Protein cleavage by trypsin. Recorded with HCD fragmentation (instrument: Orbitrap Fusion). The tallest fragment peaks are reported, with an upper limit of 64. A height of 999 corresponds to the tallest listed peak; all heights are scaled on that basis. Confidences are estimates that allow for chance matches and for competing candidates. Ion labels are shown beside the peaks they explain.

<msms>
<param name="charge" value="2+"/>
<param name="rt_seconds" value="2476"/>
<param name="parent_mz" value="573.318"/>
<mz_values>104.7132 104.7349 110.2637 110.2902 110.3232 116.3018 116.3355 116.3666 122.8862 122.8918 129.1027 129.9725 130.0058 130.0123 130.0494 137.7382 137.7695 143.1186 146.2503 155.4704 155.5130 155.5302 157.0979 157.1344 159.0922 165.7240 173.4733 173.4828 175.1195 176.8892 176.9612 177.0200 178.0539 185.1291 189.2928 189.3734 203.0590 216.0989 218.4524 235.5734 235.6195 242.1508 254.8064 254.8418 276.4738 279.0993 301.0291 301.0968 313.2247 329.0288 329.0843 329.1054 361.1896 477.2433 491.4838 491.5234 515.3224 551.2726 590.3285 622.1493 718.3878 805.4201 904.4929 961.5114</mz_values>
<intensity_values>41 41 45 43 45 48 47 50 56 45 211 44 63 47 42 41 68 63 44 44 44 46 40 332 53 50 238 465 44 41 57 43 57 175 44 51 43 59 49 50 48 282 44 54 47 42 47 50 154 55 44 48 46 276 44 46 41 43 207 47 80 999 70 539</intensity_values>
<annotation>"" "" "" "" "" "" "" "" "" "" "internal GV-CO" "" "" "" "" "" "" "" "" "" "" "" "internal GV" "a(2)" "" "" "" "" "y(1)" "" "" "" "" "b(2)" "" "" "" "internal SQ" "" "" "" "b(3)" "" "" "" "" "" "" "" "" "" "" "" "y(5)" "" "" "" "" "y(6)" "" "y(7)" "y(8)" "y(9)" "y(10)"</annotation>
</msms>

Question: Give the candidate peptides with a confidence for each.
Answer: ALGVSQISAGSR
Reliability: 99%

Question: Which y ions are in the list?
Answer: y1, y5, y6, y7, y8, y9 and y10.

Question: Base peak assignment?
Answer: mz=805.4201; ion=y(8); description=the last 8 residues (SQISAGSR), charge 1+